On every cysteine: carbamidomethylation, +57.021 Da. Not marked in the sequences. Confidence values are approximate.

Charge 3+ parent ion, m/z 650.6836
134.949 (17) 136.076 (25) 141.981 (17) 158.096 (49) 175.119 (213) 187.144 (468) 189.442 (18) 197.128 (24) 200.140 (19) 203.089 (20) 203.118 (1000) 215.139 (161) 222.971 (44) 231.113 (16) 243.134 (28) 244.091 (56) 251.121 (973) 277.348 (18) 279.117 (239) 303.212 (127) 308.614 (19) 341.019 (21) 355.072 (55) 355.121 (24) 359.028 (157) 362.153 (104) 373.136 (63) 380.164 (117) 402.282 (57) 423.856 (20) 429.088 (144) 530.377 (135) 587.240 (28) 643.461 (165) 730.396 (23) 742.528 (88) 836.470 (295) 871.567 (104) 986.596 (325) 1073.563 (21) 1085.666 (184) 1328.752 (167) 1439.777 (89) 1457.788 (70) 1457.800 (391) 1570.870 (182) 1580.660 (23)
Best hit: FMTIEDQVDEVLKVKR
Confidence in the match: 99%
Formula: C86H144N22O27S | Error: -0.1 ppm | Intensity explained: 72% | Bonds covered: 13 of 15 | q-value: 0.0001 | Source protein: Inosine-5'-monophosphate dehydrogenase (guaB, A0A060HU17) | Protein positions: 72-87 | Organism: Nitrososphaera viennensis | Measured neutral mass: 1949.029 Da | Order not shown by the fragments: F1-M2, D6-Q7
Assigned peaks: y1 (175.119) | internal-TI-CO (187.144) | internal-TI-H2O (197.128) | internal-TI (215.139) | internal-IE (243.134) | internal-DQ (244.091) | a2 (251.121) | b2 (279.117) | y2 (303.212) | b3-H2O (362.153) | internal-EDQ (373.136) | b3 (380.164) | y3 (402.282) | y4 (530.377) | y5 (643.461) | y6 (742.528) | y14++ (836.470) | y7 (871.567) | y8 (986.596) | y9 (1085.666) | y11 (1328.752) | y12-H2O (1439.777) | y12 (1457.800) | y13 (1570.870)

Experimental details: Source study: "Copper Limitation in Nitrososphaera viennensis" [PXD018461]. This one is from Nitrososphaera viennensis EN76. Sample details: strain: EN76; material: cells; treatment: copper limitation (TETA chelator); time: 13 days; extract: TRIzol protein extract. Proteins were proteolysed with trypsin. The measurements were made on Q Exactive Plus. Note that fragments of known charge are reported as if singly charged.